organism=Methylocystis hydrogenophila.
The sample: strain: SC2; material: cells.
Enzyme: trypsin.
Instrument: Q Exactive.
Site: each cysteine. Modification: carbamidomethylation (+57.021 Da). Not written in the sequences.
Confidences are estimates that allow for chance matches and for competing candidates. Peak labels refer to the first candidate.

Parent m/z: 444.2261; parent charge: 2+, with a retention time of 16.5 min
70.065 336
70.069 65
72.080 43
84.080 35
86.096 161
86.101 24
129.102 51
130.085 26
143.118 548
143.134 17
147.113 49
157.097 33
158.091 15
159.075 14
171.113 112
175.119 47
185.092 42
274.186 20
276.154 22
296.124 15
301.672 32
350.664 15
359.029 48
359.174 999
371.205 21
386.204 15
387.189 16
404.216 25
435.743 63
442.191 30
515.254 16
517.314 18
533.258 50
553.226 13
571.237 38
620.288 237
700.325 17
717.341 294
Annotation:
147.113: y1
276.154: y2
404.216: y3
533.258: y4
620.288: y5
717.341: y6
359.174: y6(2+)
171.113: b2
129.102: y1-H2O
130.085: y1-NH3
386.204: y3-H2O
387.189: y3-NH3
350.664: y6-NH3(2+)
143.118: a2
157.097: internal PS-CO
185.092: internal PS
442.191: internal PSEQ
571.237: internal PSEQE
70.065: immonium P
84.080: immonium K-NH3
86.096: immonium L/I
Putative IDs: {"GLPSEQEK": "almost certain, 99%"}
Mods: none
Molecular formula: C37H62N10O15
Calculated mass: 886.4396 Da
Error: -2.2 ppm
Cleavages seen: 6 of 7
Stretches of unproven order: G1-L2